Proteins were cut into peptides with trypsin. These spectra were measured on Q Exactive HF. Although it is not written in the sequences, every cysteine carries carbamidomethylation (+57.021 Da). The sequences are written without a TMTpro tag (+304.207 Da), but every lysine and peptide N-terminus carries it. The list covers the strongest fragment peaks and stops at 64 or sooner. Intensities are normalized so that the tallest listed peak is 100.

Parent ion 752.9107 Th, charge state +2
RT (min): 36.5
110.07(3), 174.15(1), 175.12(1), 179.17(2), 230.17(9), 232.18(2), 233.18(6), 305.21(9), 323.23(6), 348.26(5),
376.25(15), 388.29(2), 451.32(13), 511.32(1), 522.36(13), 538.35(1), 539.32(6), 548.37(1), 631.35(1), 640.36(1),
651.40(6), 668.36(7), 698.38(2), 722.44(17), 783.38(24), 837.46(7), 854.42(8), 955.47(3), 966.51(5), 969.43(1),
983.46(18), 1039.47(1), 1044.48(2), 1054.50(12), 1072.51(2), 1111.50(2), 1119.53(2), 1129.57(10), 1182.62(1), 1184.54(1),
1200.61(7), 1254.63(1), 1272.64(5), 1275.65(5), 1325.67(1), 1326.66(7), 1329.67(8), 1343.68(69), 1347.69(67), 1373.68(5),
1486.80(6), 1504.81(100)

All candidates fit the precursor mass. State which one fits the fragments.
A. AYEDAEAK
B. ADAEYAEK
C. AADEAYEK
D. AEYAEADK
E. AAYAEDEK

AYEDAEAK, labeled A. The counts of b and y ions that match are 14 for A, 6 for B, 4 for C, 6 for D and 4 for E.

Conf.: 0.99
Assignments: 305.21 is tag ion, 348.26 is a1, 376.25 is b1, 451.32 is y1, 511.32 is a2, 522.36 is y2, 539.32 is b2, 640.36 is a3, 651.40 is y3, 668.36 is b3, 722.44 is y4, 783.38 is b4, 837.46 is y5, 854.42 is b5, 955.47 is a6, 966.51 is y6, 983.46 is b6, 1054.50 is b7, 1129.57 is y7, 1504.81 is parent